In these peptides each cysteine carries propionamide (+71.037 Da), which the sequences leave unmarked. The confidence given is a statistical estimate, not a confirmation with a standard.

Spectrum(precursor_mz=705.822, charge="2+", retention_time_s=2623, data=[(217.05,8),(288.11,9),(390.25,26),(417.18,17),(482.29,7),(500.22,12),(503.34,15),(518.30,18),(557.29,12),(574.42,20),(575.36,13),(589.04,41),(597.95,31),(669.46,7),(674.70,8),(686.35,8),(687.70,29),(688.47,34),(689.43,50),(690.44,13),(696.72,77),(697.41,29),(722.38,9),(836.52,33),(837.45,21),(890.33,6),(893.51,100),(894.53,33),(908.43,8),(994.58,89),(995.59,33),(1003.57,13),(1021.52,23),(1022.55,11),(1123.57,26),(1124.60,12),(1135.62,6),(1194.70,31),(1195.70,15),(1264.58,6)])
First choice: SEAETGFDALNEK
Confidence: confident
Modifications: none; Matched intensity: 87%; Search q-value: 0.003; Organism: Clostridioides difficile; Precursor neutral mass: 1409.629 Da
Annotation: {"y8": 893.51, "y9": 994.58, "precursor-H2O²⁺": 696.72, "y6": 689.43, "y11-H2O²⁺": 589.04, "y7": 836.52, "y8 isotope": 894.53, "y9 isotope": 995.59, "y11²⁺": 597.95, "y11": 1194.70, "y10": 1123.57, "y3": 390.25, "b10": 1021.52, "b8": 837.45, "y5": 574.42, "b5": 518.30, "b4": 417.18, "y11 isotope": 1195.70, "y4": 503.34, "b10-H2O": 1003.57, "y6 isotope": 690.44, "b6": 575.36, "b5-H2O": 500.22, "b6-H2O": 557.29, "y10 isotope": 1124.60, "b10 isotope": 1022.55, "b7": 722.38, "b3": 288.11, "b9": 908.43, "b2": 217.05, "b9-H2O": 890.33, "b11": 1135.62, "b12": 1264.58}

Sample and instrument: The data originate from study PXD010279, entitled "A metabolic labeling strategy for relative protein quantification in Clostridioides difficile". The sample is from Clostridioides difficile 630. Proteins were digested with trypsin. Instrument used: LTQ Orbitrap Velos. Fragmentation used: CID. Fragment tolerance: 0.5 m/z.